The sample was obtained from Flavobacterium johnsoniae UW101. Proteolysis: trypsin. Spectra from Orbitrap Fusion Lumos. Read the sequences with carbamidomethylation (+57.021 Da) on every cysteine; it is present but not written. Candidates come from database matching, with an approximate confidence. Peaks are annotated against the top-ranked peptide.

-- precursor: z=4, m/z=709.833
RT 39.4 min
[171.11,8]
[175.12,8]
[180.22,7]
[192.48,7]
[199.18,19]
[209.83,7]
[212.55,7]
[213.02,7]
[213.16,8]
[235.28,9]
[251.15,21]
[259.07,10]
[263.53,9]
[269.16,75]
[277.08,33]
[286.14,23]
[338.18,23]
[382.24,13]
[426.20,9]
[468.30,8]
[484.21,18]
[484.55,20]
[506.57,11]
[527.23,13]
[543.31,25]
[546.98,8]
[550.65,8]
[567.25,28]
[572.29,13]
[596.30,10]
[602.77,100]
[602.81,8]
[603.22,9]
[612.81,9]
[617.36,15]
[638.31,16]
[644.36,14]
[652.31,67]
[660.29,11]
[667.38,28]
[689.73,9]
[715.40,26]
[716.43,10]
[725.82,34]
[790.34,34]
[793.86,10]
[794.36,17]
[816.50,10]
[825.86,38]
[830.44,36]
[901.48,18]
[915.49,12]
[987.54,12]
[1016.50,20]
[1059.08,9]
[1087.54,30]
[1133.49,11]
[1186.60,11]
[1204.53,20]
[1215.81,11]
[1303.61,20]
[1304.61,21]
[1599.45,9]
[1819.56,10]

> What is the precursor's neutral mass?
The m/z less the proton mass (1.00728), all multiplied by 4, is 2835.303 Da.

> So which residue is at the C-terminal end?
L/I, leucine or isoleucine.

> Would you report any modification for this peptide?
Yes, the peptide has oxidation on M8 and oxidation on M13.

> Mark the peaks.
y2 +HL 269.16, y3 +I 382.24, y6 +GEV 667.38, y7 +Y 830.44, y8 +A 901.48, y9 +D 1016.50, y10 +A 1087.54, y11 +V 1186.60, b3 +SIH 338.18, b5 +PH 572.29, b10 1133.49, b10++ 567.25, b11 +A 1204.53, b11++ 602.77, b12 +V 1303.61, b12++ 652.31, b13++ +M(+15.99) 725.82, b13+++ 484.21, b14++ +E 790.34, b14+++ 527.23, b15++ +A 825.86, y2-H2O 251.15, internal-AV 171.11, internal-VI 213.16, internal-M(+15.99)E-H2O 259.07, internal-M(+15.99)E 277.08, internal-VAD 286.14, b13+++ 13C 484.55, b12 13C 1304.61

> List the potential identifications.
SIHPHPTM(+15.99)SEAVM(+15.99)EAVADAYGEVIHL, firm, 99%

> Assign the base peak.
m/z 602.77 = b11++; the first 11 residues (SIHPHPTMSEA), charge 2+.